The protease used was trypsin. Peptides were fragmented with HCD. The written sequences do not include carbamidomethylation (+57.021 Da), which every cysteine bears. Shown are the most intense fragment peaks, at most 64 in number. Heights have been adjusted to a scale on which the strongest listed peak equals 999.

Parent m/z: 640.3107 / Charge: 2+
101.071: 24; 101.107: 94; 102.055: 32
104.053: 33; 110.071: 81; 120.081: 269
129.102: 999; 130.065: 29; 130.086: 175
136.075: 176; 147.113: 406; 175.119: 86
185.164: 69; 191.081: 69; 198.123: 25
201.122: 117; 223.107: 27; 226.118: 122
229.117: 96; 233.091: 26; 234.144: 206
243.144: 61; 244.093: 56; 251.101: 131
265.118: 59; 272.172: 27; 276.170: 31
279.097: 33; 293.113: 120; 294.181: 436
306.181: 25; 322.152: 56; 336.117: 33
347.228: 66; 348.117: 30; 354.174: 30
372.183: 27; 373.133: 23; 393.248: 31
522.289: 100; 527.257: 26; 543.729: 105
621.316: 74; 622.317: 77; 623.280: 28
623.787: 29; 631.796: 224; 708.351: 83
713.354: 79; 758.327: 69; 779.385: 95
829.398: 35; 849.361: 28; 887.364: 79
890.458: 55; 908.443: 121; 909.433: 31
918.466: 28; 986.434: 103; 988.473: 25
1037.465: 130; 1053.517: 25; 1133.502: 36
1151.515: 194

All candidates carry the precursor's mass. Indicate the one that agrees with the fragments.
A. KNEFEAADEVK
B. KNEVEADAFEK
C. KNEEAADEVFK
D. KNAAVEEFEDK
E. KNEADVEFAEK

C. The counts of b and y ions that match are 7 for A, 7 for B, 16 for C, 5 for D and 7 for E.

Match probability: 99%
Explained peaks: 101.107 a1, 102.055 E immonium, 120.081 F immonium, 129.102 y1-H2O, 130.086 y1-NH3, 147.113 y1, 201.122 internal-EV-CO, 226.118 b2-NH3, 229.117 internal-EV, 243.144 b2, 244.093 internal-NE, 276.170 y2-H2O, 294.181 y2, 322.152 b6^2, 354.174 b3-H2O, 372.183 b3, 373.133 internal-NEE, 393.248 y3, 522.289 y4, 631.796 precursor-NH3^2, 708.351 y6, 758.327 b7, 779.385 y7, 887.364 b8, 908.443 y8, 986.434 b9, 1037.465 y9, 1133.502 b10, 1151.515 y10